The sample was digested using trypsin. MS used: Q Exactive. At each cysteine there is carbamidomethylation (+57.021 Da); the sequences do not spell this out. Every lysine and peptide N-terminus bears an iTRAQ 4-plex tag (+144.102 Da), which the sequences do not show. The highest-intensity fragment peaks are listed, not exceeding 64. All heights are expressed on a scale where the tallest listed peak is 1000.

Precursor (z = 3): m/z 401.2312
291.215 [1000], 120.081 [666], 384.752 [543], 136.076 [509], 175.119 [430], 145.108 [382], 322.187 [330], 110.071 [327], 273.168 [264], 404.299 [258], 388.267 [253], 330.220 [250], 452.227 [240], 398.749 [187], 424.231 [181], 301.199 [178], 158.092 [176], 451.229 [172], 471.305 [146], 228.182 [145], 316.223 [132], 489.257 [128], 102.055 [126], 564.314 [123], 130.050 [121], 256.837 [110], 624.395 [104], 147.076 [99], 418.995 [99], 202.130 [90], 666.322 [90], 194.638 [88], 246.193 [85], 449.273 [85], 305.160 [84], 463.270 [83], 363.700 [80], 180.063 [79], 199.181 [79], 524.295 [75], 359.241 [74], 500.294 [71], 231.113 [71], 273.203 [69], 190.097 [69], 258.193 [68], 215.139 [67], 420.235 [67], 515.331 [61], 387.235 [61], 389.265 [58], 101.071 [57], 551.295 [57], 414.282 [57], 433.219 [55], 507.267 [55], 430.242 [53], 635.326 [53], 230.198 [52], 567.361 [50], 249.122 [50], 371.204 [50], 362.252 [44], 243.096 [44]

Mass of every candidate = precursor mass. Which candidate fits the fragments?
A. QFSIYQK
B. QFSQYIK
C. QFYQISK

B = QFSQYIK. Number of matched b and y ions: 4 for A, 7 for B and 3 for C.

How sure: high
Assigned peaks: 101.071 = immonium Q, 120.081 = immonium F, 136.076 = immonium Y, 145.108 = tag ion, 273.168 = b1+, 273.203 = y1-H2O+, 291.215 = y1+, 404.299 = y2+, 420.235 = b2+, 489.257 = b3-H2O+, 507.267 = b3+, 567.361 = y3+, 635.326 = b4+